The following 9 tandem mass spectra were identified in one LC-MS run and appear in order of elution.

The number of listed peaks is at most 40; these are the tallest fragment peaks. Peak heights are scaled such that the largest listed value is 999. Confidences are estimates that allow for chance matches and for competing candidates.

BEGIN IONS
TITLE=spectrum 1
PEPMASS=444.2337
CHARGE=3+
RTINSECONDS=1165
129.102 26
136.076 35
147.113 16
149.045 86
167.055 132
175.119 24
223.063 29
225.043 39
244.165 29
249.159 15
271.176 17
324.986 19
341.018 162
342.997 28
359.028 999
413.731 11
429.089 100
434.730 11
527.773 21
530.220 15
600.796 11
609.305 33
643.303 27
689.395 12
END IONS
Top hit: LYNNHEIRSGK [good, 90%]
Explained intensity: 9%
Cleavages seen: 5 of 10
Protein match: Heterogeneous nuclear ribonucleoprotein Q (Syncrip, Q7TMK9)
Stretches of unproven order: E6-G10
Fragment assignments: 136.076 -> imm. Y; 609.305 -> y10++; 129.102 -> y1-H2O; 527.773 -> y9++; 147.113 -> y1; 249.159 -> a2; 689.395 -> y6; 413.731 -> y7++; 600.796 -> y10-NH3++

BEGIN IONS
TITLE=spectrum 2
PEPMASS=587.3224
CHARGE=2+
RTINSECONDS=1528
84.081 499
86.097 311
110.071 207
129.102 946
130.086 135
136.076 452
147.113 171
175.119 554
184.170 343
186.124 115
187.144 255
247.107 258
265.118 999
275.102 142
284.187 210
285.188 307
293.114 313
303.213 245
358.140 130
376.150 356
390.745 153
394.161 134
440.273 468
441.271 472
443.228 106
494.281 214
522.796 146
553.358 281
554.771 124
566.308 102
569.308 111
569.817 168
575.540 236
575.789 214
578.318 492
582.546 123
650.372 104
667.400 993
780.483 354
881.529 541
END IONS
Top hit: EYTINIHKR [firm, 99%]
Explained intensity: 66%
Cleavages seen: 8 of 8
Protein match: Large ribosomal subunit protein eL31 (Rpl31, P62900)
Stretches of unproven order: none
Fragment assignments: 265.118 -> a2; 667.400 -> y5; 175.119 -> y1; 881.529 -> y7; 84.081 -> imm. K-NH3; 578.318 -> precursor-H2O++; 441.271 -> y7++; 440.273 -> y3; 136.076 -> imm. Y; 376.150 -> b3-H2O; 780.483 -> y6; 293.114 -> b2; 86.097 -> imm. L/I; 553.358 -> y4; 303.213 -> y2; 110.071 -> imm. H; 390.745 -> y6++; 522.796 -> y8++; 275.102 -> b2-H2O; 394.161 -> b3; 650.372 -> y5-NH3

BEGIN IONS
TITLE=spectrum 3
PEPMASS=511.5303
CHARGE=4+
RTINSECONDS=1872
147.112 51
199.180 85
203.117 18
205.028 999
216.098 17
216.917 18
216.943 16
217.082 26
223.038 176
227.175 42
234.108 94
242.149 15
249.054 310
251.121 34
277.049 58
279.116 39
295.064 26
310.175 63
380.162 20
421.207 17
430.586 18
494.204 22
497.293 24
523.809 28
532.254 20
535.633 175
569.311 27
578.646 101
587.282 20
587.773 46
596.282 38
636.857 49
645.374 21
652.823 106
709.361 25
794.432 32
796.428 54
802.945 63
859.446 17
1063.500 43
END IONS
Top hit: IRRSPSRPLPEVTDEYK [good, 90%]
Explained intensity: 22%
Cleavages seen: 5 of 16
Protein match: Lupus La protein homolog (Ssb, P32067)
Stretches of unproven order: I1-E11, V12-T13
Fragment assignments: 535.633 -> b14+++; 578.646 -> b15+++; 310.175 -> y2; 802.945 -> b14++; 147.112 -> y1; 636.857 -> b11-NH3++; 794.432 -> b14-NH3++; 523.809 -> b9-NH3++; 497.293 -> b13+++; 645.374 -> b11++; 587.282 -> y10-NH3++; 430.586 -> b11+++; 421.207 -> y3-H2O

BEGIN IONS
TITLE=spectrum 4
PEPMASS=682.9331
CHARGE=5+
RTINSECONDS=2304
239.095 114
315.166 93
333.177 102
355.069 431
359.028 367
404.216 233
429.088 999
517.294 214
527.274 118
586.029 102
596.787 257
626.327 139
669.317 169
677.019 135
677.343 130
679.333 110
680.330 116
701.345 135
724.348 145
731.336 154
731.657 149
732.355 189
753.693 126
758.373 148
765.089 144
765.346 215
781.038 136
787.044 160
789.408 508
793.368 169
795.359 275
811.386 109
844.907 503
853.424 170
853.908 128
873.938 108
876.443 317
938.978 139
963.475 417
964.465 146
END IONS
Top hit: TGSHAEPLARGDPGDQVKVEGSSTASSGSQLAEGK [good, 90%]
Explained intensity: 41%
Cleavages seen: 11 of 34
Protein match: Constitutive coactivator of PPAR-gamma-like protein 1 (FAM120A, Q6A0A9)
Stretches of unproven order: T1-D12, P13-D15, K18-G21, S22-A25, G28-Q30, E33-K35
Fragment assignments: 789.408 -> y8; 844.907 -> b17++; 963.475 -> y10; 876.443 -> y9; 795.359 -> b16++; 596.787 -> b12++; 404.216 -> y4; 517.294 -> y5; 853.424 -> y18-NH3++; 731.336 -> b15++; 701.345 -> b21+++; 679.333 -> precursor-H2O^5; 333.177 -> y3; 315.166 -> y3-H2O

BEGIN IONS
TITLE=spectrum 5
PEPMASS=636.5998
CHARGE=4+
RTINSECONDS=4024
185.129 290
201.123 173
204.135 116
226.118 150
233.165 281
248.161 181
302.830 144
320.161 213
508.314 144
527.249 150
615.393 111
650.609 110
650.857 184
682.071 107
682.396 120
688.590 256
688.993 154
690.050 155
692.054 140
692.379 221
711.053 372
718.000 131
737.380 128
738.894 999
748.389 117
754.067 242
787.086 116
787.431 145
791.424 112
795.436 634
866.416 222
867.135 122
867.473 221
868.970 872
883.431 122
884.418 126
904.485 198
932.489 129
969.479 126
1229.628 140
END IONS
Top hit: ALVEGPLNNLRESLM[+15.9949]QFSKPRK [good, 90%]
Explained intensity: 15%
Cleavages seen: 5 of 21
Protein match: Regulator of nonsense transcripts 1 (Upf1, Q9EPU0)
Stretches of unproven order: A1-L2, G5-L7, N8-F17, S18-K22
Fragment assignments: 711.053 -> y18+++; 185.129 -> b2; 754.067 -> y19+++; 932.489 -> y15++; 787.086 -> y20+++; 615.393 -> y5

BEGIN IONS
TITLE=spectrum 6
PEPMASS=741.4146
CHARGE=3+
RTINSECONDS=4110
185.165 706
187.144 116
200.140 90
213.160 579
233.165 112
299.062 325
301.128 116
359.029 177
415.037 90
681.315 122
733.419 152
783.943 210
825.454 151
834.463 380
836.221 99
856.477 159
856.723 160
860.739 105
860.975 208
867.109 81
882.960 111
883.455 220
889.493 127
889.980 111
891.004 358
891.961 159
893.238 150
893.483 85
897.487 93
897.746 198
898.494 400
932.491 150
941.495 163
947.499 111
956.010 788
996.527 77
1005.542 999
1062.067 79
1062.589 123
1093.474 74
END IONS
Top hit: VLVDQTTGLSRGVAFIRFDK [good, 90%]
Explained intensity: 56%
Cleavages seen: 8 of 19
Protein match: ELAV-like protein 1 (Elavl1, P70372)
Stretches of unproven order: G8-A14, F15-K20
Fragment assignments: 1005.542 -> y18++; 956.010 -> y17++; 185.165 -> a2; 213.160 -> b2; 898.494 -> y16++; 834.463 -> y15++; 783.943 -> y14++; 733.419 -> y13++; 825.454 -> y6; 889.493 -> y16-H2O++; 889.980 -> y16-NH3++; 947.499 -> y17-NH3++; 1062.067 -> y19++; 996.527 -> b10-H2O

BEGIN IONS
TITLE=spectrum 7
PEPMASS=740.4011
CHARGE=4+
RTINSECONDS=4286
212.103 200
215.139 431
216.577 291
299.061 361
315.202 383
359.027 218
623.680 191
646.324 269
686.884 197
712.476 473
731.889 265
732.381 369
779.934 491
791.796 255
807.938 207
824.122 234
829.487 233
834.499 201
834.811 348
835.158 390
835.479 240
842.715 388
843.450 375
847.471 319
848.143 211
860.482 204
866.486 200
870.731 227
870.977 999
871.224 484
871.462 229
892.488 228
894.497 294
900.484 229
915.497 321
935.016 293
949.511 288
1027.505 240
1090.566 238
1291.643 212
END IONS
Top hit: LTGM[+15.9949]AFRVPTPNVSVVDLTCRLEKPAK [good, 90%]
Explained intensity: 26%
Cleavages seen: 7 of 26
Stretches of unproven order: L1-T2, G3-M4, A5-T10, P11-V13, S14-V15, D17-K24, P25-K27
Fragment assignments: 779.934 -> y14++; 215.139 -> b2; 315.202 -> y3; 843.450 -> b16++; 915.497 -> y25+++; 847.471 -> y23+++; 935.016 -> y17++; 1090.566 -> b10; 686.884 -> y12++; 623.680 -> y17+++

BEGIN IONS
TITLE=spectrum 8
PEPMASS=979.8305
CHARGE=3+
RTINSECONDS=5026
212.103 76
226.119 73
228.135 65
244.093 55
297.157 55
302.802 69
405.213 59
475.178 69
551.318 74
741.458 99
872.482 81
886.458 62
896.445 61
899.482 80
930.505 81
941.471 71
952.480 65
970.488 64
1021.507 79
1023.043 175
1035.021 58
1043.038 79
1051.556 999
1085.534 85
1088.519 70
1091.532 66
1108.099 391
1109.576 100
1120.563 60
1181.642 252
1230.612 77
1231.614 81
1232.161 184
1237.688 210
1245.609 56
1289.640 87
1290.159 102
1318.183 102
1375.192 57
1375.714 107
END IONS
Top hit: STNGDTFLGGEDFDQALLRHIVKEFK [good, 90%]
Explained intensity: 56%
Cleavages seen: 9 of 25
Protein match: Stress-70 protein, mitochondrial (Hspa9, P38647)
Stretches of unproven order: S1-T2, G4-D5, G10-D14, Q15-V22, K23-K26
Fragment assignments: 1051.556 -> y18++; 1108.099 -> y19++; 1181.642 -> y20++; 1232.161 -> y21++; 1023.043 -> y17++; 1318.183 -> y23++; 741.458 -> y12++; 1043.038 -> y18-NH3++; 551.318 -> y4; 475.178 -> b5; 228.135 -> internal LGG; 405.213 -> y3-H2O; 1375.192 -> y24++; 244.093 -> internal DQ

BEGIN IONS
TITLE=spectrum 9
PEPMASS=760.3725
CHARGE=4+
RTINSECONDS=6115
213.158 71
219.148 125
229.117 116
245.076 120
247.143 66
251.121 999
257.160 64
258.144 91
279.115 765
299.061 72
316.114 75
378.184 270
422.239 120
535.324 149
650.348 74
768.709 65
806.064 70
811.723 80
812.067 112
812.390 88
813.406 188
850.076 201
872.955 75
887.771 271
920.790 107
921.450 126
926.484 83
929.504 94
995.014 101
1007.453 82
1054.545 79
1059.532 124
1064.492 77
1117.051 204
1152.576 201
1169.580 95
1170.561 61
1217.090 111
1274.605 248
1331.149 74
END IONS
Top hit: MFVLDEADEMLSRGFKDQIYDIFQK [firm, 99%]
Explained intensity: 89%
Cleavages seen: 17 of 24
Protein match: Eukaryotic initiation factor 4A-I (Eif4a1, P60843)
Stretches of unproven order: M1-F2, S12-K16, F23-K25
Fragment assignments: 251.121 -> a2; 279.115 -> b2; 887.771 -> y22+++; 378.184 -> b3; 1274.605 -> y21++; 1117.051 -> y18++; 1152.576 -> y19++; 850.076 -> y21+++; 813.406 -> y6; 535.324 -> y4; 219.148 -> internal FV-CO; 1059.532 -> y17++; 245.076 -> internal DE; 422.239 -> y3; 229.117 -> internal LD; 1217.090 -> y20++; 920.790 -> y23+++; 995.014 -> y16++; 1169.580 -> y9; 929.504 -> y15++; 258.144 -> y2-NH3; 926.484 -> y7; 811.723 -> y20+++; 1054.545 -> y8; 316.114 -> internal DEA; 872.955 -> y14++; 1331.149 -> y22++; 650.348 -> y5; 213.158 -> internal VL; 247.143 -> internal FV; 768.709 -> y19+++; 257.160 -> y2-H2O

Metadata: Species sampled: Mus musculus. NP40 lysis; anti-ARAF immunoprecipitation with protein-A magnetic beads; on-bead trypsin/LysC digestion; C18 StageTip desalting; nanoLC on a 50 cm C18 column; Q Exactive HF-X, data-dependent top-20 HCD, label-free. The sample: strain: NRAS-mutated mouse melanoma cells; material: cultured melanoma cells; medium: HAM F-12 with 10% fetal bovine serum; extract: anti-ARAF immunoprecipitation, on-bead tryptic digest. The protease used was trypsin. The measurements used Q Exactive HF-X as the mass spectrometer and HCD for fragmentation.